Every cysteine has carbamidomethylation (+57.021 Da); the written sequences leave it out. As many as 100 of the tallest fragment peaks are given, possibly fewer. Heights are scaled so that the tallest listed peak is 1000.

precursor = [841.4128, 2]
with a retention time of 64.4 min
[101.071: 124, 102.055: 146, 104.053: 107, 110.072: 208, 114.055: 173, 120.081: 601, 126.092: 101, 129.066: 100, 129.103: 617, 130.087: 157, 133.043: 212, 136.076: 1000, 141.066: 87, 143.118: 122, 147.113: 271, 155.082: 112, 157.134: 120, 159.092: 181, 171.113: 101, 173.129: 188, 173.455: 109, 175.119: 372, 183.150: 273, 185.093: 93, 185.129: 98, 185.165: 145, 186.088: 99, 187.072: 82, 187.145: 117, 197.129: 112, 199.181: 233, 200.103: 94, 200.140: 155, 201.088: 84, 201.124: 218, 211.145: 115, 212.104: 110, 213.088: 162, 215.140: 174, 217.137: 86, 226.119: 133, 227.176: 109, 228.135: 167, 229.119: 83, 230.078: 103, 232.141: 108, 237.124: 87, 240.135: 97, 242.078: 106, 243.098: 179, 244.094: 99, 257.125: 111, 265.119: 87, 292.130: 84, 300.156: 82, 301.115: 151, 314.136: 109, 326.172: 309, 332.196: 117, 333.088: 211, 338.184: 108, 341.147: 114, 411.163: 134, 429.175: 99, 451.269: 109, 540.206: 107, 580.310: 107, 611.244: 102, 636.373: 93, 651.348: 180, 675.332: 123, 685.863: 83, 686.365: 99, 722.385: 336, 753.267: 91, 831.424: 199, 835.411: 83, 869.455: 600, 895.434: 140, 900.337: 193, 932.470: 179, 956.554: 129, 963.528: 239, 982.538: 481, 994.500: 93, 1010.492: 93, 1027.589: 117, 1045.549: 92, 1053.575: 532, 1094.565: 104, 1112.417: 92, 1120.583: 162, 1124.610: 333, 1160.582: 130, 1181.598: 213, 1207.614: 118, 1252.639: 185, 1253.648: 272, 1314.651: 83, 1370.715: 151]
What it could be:
#1 AGAGGDEAALFAAEIYR (near certain)
Calculated monoisotopic mass: 1680.8107 Da
Precursor error: +0.2 ppm
Share of listed intensity explained: 38%
Bond coverage: 14 of 16
Fragment matches:
136.076,imm(Y)
120.081,imm(F)
869.455,y7
1053.575,y9
982.538,y8
175.119,y1
722.385,y6
1124.610,y10
1253.648,y11
651.348,y5
301.115,int. AGGD
102.055,imm(E)
411.163,b6-H2O
101.071,a2
332.196,int. ALF
257.125,b4
451.269,y3
338.184,y2
580.310,y4
540.206,b7-H2O
230.078,int. GGD
611.244,b8-H2O
129.066,b2
186.088,int. GAG
429.175,b6
200.103,b3

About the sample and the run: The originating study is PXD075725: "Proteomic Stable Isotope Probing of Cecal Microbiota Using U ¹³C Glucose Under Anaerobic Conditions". The digest was prepared with trypsin. Instrument = Orbitrap Fusion Lumos; fragmentation = HCD.